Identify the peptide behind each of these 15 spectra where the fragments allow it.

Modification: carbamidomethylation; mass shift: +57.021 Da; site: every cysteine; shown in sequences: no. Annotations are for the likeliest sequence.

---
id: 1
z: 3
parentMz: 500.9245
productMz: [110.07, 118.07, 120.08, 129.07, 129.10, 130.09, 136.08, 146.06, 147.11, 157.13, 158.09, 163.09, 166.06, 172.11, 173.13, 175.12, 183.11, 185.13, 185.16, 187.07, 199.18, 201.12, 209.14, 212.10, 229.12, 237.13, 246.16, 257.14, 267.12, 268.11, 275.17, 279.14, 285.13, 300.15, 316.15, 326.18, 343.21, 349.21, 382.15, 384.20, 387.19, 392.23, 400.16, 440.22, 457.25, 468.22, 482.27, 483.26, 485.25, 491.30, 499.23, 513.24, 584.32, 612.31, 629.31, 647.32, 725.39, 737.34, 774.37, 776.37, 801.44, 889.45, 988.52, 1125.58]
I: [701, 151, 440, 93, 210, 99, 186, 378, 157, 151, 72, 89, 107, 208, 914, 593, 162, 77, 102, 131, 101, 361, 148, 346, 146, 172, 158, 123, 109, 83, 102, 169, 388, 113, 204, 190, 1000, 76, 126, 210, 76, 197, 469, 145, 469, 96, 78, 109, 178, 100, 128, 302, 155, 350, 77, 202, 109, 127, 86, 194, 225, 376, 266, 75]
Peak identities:
175.12,y1 +R
246.16,y2 +A
343.21,y3 +P
172.11,y3^2+
457.25,y4 +N
647.32,y5 +W[Trp->Kynurenin]
776.37,y6 +E
889.45,y7 +L
988.52,y8 +V
1125.58,y9 +H
229.12,b2 +LD
513.24,b4 +FH
612.31,b5 +V
725.39,b6 +L
158.09,y1-NH3
326.18,y3-NH3
440.22,y4-NH3
201.12,a2
485.25,a4
584.32,a5
209.14,internal HV-CO
212.10,internal NP
237.13,internal HV
257.14,internal FH-CO
285.13,internal FH
384.20,internal FHV
400.16,internal DFH
499.23,internal DFHV
110.07,H immonium
120.08,F immonium
Candidate peptides: {"LDFHVLEW[Trp->Kynurenin]NPAR": "90%"}

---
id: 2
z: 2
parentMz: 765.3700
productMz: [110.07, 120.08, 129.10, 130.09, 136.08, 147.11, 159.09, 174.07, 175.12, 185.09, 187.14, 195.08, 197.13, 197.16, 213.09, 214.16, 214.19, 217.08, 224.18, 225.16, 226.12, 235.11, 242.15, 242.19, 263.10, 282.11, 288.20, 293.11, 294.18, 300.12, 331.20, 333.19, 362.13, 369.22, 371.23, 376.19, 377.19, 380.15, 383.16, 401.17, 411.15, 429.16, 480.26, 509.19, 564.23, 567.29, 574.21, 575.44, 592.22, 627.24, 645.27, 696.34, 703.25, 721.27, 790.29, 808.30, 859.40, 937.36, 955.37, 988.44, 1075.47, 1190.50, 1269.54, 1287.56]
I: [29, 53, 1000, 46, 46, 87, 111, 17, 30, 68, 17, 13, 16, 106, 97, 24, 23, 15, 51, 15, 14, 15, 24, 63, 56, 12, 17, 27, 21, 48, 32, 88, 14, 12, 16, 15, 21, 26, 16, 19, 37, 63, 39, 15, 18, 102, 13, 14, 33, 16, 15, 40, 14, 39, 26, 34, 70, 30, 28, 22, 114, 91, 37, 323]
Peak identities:
147.11,y1 +K
333.19,y2 +W
480.26,y3 +F
567.29,y4 +S
696.34,y5 +E
859.40,y6 +Y
988.44,y7 +E
1075.47,y8 +S
1190.50,y9 +D
1287.56,y10 +P
242.19,b2 +KI
129.10,y1-H2O
130.09,y1-NH3
1269.54,y10-H2O
224.18,b2-H2O
225.16,b2-NH3
214.19,a2
282.11,internal PDS-H2O
300.12,internal PDS
362.13,internal SEY-H2O
380.15,internal SEY
429.16,internal PDSE
509.19,internal SEYE
592.22,internal PDSEY
721.27,internal PDSEYE
120.08,F immonium
136.08,Y immonium
159.09,W immonium
Candidate peptides: {"KIPDSEYESFWK via the M+1 peak": "99%"}

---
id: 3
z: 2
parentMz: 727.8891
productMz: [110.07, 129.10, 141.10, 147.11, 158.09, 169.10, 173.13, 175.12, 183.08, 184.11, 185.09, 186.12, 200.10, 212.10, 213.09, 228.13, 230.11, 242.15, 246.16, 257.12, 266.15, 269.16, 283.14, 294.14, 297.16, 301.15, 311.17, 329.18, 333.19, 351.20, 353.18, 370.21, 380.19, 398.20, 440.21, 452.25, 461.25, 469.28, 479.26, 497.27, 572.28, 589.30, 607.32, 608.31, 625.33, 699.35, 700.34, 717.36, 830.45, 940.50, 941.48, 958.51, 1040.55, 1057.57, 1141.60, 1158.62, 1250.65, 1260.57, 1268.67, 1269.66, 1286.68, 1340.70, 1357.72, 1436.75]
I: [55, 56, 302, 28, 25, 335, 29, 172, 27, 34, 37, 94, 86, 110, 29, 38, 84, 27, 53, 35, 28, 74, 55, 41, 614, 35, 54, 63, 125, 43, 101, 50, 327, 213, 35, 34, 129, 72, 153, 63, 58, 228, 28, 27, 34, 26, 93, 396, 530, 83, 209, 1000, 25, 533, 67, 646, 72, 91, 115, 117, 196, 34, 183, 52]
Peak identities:
175.12,y1 +R
246.16,y2 +A
333.19,y3 +S
461.25,y4 +Q
589.30,y5 +Q
717.36,y6 +Q
830.45,y7 +L
958.51,y8 +Q
1057.57,y9 +V
1158.62,y10 +T
1286.68,y11 +Q
1357.72,y12 +A
169.10,b2 +PA
297.16,b3 +Q
398.20,b4 +T
497.27,b5 +V
625.33,b6 +Q
158.09,y1-NH3
572.28,y5-NH3
699.35,y6-H2O
700.34,y6-NH3
940.50,y8-H2O
941.48,y8-NH3
1040.55,y9-NH3
1141.60,y10-NH3
1268.67,y11-H2O
1269.66,y11-NH3
1340.70,y12-NH3
380.19,b4-H2O
479.26,b5-H2O
607.32,b6-H2O
608.31,b6-NH3
141.10,a2
269.16,a3
370.21,a4
469.28,a5
200.10,internal AQ
212.10,internal QT-H2O
228.13,internal VQ
230.11,internal QT
242.15,internal QL
257.12,internal QQ
311.17,internal QTV-H2O
329.18,internal QTV
Candidate peptides: {"PAQTVQLQQQSAR": "99%"}

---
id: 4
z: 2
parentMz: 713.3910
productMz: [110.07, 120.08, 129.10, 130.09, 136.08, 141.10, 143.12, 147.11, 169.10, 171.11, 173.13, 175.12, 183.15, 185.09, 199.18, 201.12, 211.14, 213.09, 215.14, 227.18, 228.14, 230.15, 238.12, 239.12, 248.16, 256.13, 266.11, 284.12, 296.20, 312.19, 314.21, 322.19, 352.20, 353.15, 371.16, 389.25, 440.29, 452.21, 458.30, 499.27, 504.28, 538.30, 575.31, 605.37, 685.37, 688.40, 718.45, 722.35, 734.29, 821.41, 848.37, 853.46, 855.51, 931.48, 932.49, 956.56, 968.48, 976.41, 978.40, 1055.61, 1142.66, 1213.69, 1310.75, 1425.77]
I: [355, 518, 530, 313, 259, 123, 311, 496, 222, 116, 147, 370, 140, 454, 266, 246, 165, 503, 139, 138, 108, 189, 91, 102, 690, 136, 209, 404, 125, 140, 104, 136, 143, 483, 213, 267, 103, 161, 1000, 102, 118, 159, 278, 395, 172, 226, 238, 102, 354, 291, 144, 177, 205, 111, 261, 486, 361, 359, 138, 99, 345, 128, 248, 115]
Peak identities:
147.11,y1 +K
248.16,y2 +T
458.30,y4 +PL
605.37,y5 +F
718.45,y6 +L
855.51,y7 +H
956.56,y8 +T
1142.66,y10 +SV
1213.69,y11 +A
1310.75,y12 +P
213.09,b2 +DP
284.12,b3 +A
371.16,b4 +S
821.41,b8
968.48,b9 +F
129.10,y1-H2O
130.09,y1-NH3
230.15,y2-H2O
440.29,y4-H2O
266.11,b3-H2O
353.15,b4-H2O
452.21,b5-H2O
185.09,a2
256.13,a3
1425.77,prec
141.10,internal PA-CO
169.10,internal PA
173.13,internal VT-CO
183.15,internal PL-CO
201.12,internal VT
211.14,internal PL
215.14,internal LT
239.12,internal TH
312.19,internal PLT
352.20,internal THL
499.27,internal THLF
110.07,H immonium
120.08,F immonium
Candidate peptides: {"DPASVTHLFPLTK": "99%"}

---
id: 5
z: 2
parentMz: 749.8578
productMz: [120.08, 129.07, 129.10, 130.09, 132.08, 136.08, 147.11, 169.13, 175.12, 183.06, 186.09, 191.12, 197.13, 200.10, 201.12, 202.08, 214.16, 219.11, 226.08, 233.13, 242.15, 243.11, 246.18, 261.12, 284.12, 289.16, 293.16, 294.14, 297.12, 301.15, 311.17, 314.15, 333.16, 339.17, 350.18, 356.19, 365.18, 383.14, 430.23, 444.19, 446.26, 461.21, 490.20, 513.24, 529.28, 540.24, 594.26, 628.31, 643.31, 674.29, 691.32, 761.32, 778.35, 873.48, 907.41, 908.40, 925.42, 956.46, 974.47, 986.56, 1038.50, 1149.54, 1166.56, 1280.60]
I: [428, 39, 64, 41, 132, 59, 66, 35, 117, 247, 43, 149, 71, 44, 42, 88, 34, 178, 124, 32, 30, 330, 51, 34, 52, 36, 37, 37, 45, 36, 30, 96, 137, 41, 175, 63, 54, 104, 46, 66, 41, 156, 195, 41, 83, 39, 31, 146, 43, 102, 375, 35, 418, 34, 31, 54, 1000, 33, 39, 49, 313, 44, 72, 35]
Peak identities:
175.12,y1 +R
289.16,y2 +N
594.26,y4 +SW[Dioxidation]
691.32,y5 +P
778.35,y6 +S
925.42,y7 +F
1038.50,y8 +I
1166.56,y9 +Q
1280.60,y10 +N
219.11,b2 +FA
333.16,b3 +N
461.21,b4 +Q
490.20,y3-NH3
674.29,y5-NH3
761.32,y6-NH3
907.41,y7-H2O
908.40,y7-NH3
1149.54,y9-NH3
444.19,b4-NH3
974.47,b9-H2O
191.12,a2
186.09,internal AN
214.16,internal QI-CO
242.15,internal QI
243.11,internal NQ
314.15,internal ANQ
356.19,internal NQI
120.08,F immonium
Candidate peptides: {"FANQIFSPSW[Dioxidation]NR": "90%"}

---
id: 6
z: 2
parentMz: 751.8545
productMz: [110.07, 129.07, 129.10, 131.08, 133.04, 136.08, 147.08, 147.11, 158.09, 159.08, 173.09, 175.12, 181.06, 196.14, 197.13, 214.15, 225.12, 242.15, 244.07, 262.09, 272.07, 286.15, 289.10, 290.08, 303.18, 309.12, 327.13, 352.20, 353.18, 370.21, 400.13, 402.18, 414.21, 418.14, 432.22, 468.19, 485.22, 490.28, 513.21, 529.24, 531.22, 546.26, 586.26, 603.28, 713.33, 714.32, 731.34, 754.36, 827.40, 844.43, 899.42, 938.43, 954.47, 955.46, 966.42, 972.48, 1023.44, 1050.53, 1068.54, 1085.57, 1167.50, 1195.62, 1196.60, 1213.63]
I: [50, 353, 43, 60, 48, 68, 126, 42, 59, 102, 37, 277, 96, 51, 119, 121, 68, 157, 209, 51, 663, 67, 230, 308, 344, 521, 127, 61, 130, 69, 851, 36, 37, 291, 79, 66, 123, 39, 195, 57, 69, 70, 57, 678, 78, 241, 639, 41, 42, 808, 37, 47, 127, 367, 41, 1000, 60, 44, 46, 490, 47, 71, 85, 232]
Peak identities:
175.12,y1 +R
303.18,y2 +Q
432.22,y3 +E
546.26,y4 +N
603.28,y5 +G
731.34,y6 +Q
844.43,y7 +L
972.48,y8 +Q
1085.57,y9 +I
1213.63,y10 +Q
290.08,b2 +EC
418.14,b3 +Q
531.22,b4 +I
158.09,y1-NH3
286.15,y2-NH3
414.21,y3-H2O
529.24,y4-NH3
586.26,y5-NH3
713.33,y6-H2O
714.32,y6-NH3
827.40,y7-NH3
954.47,y8-H2O
955.46,y8-NH3
1068.54,y9-NH3
1195.62,y10-H2O
1196.60,y10-NH3
272.07,b2-H2O
400.13,b3-H2O
513.21,b4-H2O
754.36,b6-H2O
262.09,a2
214.15,internal QI-CO
242.15,internal QI
289.10,internal CQ
370.21,internal QIQ
402.18,internal CQI
133.04,C(cam) immonium
Candidate peptides: {"ECQIQLQGNEQR": "99%"}

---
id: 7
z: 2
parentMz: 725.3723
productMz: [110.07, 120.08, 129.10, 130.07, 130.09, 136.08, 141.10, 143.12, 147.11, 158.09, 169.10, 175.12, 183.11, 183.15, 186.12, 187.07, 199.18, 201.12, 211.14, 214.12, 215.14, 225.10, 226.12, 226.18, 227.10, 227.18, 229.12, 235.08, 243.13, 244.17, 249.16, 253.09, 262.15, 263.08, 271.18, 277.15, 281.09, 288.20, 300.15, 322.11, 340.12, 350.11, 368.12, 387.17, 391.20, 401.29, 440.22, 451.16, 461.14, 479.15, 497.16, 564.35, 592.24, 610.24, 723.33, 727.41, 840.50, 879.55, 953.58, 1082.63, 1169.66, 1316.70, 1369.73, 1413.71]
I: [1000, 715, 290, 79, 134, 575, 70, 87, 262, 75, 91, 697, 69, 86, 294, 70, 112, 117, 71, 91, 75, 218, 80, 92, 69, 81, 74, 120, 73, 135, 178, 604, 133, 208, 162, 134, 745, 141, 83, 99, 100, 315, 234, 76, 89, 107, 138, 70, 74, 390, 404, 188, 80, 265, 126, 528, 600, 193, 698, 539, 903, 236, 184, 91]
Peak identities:
175.12,y1 +R
288.20,y2 +L
401.29,y3 +I
564.35,y4 +Y
727.41,y5 +Y
840.50,y6 +L
953.58,y7 +L
1082.63,y8 +E
1169.66,y9 +S
281.09,b2 +[Formyl]-DH
368.12,b3 +S
497.16,b4 +E
610.24,b5 +L
723.33,b6 +L
158.09,y1-NH3
271.18,y2-NH3
263.08,b2-H2O
350.11,b3-H2O
479.15,b4-H2O
592.24,b5-H2O
253.09,a2
340.12,a3
199.18,internal LL-CO
215.14,internal EL-CO
225.10,internal HS
227.18,internal LL
243.13,internal EL
249.16,internal LY-CO
277.15,internal LY
440.22,internal LYY
110.07,H immonium
136.08,Y immonium
Candidate peptides: {"[Formyl]-DHSELLYYILR": "90%"}

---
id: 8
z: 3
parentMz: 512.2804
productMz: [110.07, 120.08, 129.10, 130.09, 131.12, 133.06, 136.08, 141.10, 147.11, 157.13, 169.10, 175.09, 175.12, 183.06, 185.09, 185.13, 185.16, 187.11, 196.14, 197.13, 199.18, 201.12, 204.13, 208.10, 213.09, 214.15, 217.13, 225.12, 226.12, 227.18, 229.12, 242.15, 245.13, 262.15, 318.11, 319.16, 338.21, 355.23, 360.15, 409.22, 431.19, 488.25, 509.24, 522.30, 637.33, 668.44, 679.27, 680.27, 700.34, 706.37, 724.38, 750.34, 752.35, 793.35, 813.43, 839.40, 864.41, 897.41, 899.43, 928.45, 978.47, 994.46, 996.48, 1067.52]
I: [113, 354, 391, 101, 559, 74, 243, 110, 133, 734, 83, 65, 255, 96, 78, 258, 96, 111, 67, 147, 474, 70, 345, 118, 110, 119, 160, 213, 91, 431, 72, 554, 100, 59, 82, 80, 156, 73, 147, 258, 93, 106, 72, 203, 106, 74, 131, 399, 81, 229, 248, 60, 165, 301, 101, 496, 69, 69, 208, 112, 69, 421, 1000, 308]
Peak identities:
147.11,y1 +K
204.13,y2 +G
319.16,y3 +D
509.24,y4 +W[Trp->Kynurenin]
637.33,y5 +K
752.35,y6 +D
899.43,y7 +F
996.48,y8 +P
1067.52,y9 +A
242.15,b2 +LQ
355.23,b3 +L
129.10,y1-H2O
130.09,y1-NH3
187.11,y2-NH3
978.47,y8-H2O
225.12,b2-NH3
338.21,b3-NH3
214.15,a2
360.15,internal PFD
431.19,internal APFD
488.25,internal PFDK
793.35,internal PFDKW[Trp->Kynurenin]D
120.08,F immonium
Candidate peptides: {"LQLLAPFDKW[Trp->Kynurenin]DGK": "90%"}

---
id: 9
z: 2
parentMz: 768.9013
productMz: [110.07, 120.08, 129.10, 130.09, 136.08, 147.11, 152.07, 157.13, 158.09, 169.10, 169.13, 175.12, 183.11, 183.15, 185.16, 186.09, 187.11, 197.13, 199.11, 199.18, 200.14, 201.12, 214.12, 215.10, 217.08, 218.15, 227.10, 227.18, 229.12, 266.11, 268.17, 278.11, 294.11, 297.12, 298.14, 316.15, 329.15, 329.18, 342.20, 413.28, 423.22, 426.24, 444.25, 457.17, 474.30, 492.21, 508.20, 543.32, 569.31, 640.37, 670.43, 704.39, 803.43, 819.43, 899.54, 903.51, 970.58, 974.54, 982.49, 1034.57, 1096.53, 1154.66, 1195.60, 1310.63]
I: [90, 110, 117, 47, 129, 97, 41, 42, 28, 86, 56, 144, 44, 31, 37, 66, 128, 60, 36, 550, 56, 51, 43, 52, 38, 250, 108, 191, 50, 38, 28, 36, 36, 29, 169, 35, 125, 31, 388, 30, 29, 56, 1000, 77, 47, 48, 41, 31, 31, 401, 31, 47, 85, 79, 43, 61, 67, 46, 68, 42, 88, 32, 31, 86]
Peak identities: no ion series assigned
Candidate peptides: no reliable match

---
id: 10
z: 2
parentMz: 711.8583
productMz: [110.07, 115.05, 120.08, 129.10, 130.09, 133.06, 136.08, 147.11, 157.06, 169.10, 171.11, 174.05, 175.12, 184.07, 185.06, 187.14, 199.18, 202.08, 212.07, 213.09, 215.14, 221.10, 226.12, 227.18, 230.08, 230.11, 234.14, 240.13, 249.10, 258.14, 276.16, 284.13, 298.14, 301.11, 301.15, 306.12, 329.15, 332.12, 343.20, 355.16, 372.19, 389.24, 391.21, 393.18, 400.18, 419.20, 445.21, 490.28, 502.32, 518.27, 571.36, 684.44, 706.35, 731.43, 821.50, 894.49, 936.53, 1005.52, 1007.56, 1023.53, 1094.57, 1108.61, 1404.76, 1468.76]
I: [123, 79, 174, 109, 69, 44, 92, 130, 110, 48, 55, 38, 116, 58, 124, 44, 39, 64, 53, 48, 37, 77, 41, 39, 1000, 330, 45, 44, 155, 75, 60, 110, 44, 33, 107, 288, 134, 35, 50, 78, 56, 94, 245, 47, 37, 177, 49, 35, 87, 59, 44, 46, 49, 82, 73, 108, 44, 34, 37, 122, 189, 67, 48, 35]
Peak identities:
147.11,y1 +K
276.16,y2 +E
389.24,y3 +L
502.32,y4 +L
731.43,y6 +TQ
894.49,y7 +Y
1023.53,y8 +E
1094.57,y9 +A
230.08,b2 +NN[Deamidated]
329.15,b3 +V
400.18,b4 +A
129.10,y1-H2O
130.09,y1-NH3
258.14,y2-H2O
1005.52,y8-H2O
212.07,b2-H2O
202.08,a2
301.15,a3
372.19,a4
171.11,internal VA
199.18,internal LL-CO
227.18,internal LL
230.11,internal TQ
343.20,internal TQL
393.18,internal YTQ
136.08,Y immonium
Candidate peptides: {"NN[Deamidated]VAEYTQLLEK": "65%", "N[Deamidated]NVAEYTQLLEK": "35%"}
The site of the modification is ambiguous.

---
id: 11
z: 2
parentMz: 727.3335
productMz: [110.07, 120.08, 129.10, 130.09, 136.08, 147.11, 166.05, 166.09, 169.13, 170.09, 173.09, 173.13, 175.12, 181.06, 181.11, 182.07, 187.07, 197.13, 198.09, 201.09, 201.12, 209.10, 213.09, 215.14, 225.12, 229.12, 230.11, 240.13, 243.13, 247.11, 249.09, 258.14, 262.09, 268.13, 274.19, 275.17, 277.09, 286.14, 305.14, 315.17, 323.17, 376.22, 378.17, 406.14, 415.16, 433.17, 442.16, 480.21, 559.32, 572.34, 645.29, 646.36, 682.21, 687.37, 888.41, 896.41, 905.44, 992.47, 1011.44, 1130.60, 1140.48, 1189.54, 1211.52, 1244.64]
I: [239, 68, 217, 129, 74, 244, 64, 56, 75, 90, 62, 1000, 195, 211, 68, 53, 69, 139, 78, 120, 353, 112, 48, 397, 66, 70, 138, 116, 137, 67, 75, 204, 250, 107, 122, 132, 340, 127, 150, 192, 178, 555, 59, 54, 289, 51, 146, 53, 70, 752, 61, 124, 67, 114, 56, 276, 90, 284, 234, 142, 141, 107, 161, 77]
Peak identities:
147.11,y1 +K
275.17,y2 +Q
376.22,y3 +T
572.34,y5 +PV
687.37,y6 +D
905.44,y7 +W[Dioxidation]
992.47,y8 +S
201.12,b2 +SI
315.17,b3 +N
129.10,y1-H2O
130.09,y1-NH3
258.14,y2-NH3
888.41,y7-NH3
1189.54,y10-CH4SO
173.13,a2
Candidate peptides: {"SINM[Oxidation]SW[Dioxidation]DPVTQK": "90%"}

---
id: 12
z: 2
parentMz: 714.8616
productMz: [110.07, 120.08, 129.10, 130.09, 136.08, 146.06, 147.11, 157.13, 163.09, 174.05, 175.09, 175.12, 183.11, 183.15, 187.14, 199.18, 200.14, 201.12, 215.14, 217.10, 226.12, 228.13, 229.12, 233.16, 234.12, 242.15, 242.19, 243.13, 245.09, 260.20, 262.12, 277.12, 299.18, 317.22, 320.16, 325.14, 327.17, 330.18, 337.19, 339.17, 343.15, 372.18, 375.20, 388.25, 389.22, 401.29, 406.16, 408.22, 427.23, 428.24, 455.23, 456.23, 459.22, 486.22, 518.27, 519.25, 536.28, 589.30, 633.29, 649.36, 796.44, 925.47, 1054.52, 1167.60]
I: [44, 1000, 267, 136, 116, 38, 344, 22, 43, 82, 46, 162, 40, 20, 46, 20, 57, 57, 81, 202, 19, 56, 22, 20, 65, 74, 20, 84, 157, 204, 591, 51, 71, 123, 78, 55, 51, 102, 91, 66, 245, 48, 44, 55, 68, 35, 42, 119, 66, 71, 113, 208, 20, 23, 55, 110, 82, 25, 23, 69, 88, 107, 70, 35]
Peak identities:
147.11,y1 +K
337.19,y2 +W[Trp->Kynurenin]
408.22,y3 +A
536.28,y4 +Q
649.36,y5 +L
796.44,y6 +F
925.47,y7 +E
1054.52,y8 +E
1167.60,y9 +L
262.12,b2 +FN
375.20,b3 +L
633.29,b5 +EE
129.10,y1-H2O
130.09,y1-NH3
320.16,y2-NH3
518.27,y4-H2O
519.25,y4-NH3
245.09,b2-NH3
234.12,a2
200.14,internal NL-CO
215.14,internal LE-CO
228.13,internal NL
242.15,internal LQ
243.13,internal LE
277.12,internal EF
389.22,internal FLQ
406.16,internal EEF
486.22,internal NLEE
120.08,F immonium
Candidate peptides: {"FNLEEFLQAW[Trp->Kynurenin]K": "90%"}

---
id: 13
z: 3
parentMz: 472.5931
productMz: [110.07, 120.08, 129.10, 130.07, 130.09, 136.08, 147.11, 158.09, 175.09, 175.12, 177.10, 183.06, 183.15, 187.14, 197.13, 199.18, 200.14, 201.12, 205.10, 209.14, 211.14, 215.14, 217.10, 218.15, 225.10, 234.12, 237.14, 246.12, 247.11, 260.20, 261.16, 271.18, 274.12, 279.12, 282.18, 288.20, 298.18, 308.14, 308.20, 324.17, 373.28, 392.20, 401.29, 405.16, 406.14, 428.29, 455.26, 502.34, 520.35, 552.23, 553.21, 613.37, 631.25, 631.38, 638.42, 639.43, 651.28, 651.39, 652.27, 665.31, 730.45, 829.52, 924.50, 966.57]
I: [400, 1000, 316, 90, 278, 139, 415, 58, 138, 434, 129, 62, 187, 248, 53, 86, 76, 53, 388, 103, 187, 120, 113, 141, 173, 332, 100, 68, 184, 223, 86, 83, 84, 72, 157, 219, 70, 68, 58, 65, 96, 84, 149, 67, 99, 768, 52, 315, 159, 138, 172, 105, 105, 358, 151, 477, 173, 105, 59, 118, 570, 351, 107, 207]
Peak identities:
175.12,y1 +R
288.20,y2 +L
401.29,y3 +L
502.34,y4 +T
631.38,y5 +E
730.45,y6 +V
829.52,y7 +V
966.57,y8 +H
158.09,y1-NH3
271.18,y2-NH3
613.37,y5-H2O
234.12,a2
324.17,internal SHV
110.07,H immonium
120.08,F immonium
Candidate peptides: {"NFTSHVVETLLR": "99%"}

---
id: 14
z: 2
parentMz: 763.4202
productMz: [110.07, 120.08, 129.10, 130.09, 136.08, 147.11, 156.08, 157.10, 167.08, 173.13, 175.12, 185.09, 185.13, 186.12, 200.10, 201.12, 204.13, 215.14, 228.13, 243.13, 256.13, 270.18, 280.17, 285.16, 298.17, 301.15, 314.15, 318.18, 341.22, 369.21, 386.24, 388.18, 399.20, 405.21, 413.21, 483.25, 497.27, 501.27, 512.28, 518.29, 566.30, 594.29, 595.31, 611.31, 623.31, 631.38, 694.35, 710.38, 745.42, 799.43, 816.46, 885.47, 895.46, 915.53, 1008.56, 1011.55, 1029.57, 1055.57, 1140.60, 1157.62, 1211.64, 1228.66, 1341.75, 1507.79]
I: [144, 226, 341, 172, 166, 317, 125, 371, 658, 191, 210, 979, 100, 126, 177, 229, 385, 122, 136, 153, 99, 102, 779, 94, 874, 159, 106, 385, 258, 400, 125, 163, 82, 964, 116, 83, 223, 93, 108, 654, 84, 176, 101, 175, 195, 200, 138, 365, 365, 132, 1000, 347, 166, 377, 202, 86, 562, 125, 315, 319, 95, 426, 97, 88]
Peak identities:
147.11,y1 +K
204.13,y2 +G
318.18,y3 +N
405.21,y4 +S
518.29,y5 +L
631.38,y6 +I
745.42,y7 +N
816.46,y8 +A
915.53,y9 +V
1029.57,y10 +N
1157.62,y11 +Q
1228.66,y12 +A
1341.75,y13 +L
185.09,b2 +PS
298.17,b3 +L
369.21,b4 +A
497.27,b5 +Q
611.31,b6 +N
710.38,b7 +V
895.46,b9 +AN
1008.56,b10 +I
129.10,y1-H2O
130.09,y1-NH3
186.12,y2-H2O
301.15,y3-NH3
388.18,y4-NH3
501.27,y5-NH3
799.43,y8-NH3
1011.55,y10-H2O
1140.60,y11-NH3
1211.64,y12-NH3
167.08,b2-H2O
280.17,b3-H2O
594.29,b6-NH3
157.10,a2
270.18,a3
341.22,a4
173.13,internal SL-CO
185.13,internal LA
200.10,internal AQ
201.12,internal SL
228.13,internal NI
285.16,internal NVA
314.15,internal AQN
399.20,internal NVAN
413.21,internal AQNV
Candidate peptides: {"PSLAQNVANILSNGK": "99%"}

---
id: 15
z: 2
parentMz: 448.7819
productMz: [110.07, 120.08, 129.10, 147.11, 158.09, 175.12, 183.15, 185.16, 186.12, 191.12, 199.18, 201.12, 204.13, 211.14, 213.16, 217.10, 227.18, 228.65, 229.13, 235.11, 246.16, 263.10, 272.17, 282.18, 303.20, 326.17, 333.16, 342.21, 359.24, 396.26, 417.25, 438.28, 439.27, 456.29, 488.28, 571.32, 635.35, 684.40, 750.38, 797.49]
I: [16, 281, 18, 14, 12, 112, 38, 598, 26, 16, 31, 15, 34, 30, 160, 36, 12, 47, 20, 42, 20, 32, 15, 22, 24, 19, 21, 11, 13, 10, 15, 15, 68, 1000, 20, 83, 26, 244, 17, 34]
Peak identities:
175.12,y1 +R
246.16,y2 +A
359.24,y3 +I
456.29,y4 +P
228.65,y4^2+
571.32,y5 +D
684.40,y6 +L
213.16,b2 +LV
158.09,y1-NH3
229.13,y2-NH3
438.28,y4-H2O
439.27,y4-NH3
185.16,a2
183.15,internal PI-CO
211.14,internal PI
282.18,internal PIA
326.17,internal LDP
Candidate peptides: {"LVLDPIAR": "65%", "VILDPIAR": "25%"}
Different peptides fit this precursor.

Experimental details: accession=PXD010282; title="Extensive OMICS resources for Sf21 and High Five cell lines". The study covers Spodoptera frugiperda and Trichoplusia ni. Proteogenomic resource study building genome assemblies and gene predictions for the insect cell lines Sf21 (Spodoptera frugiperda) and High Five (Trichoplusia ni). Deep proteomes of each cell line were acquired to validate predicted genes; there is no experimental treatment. The digest was prepared with trypsin. The software merged each recognised isotope cluster into one peak at charge 1.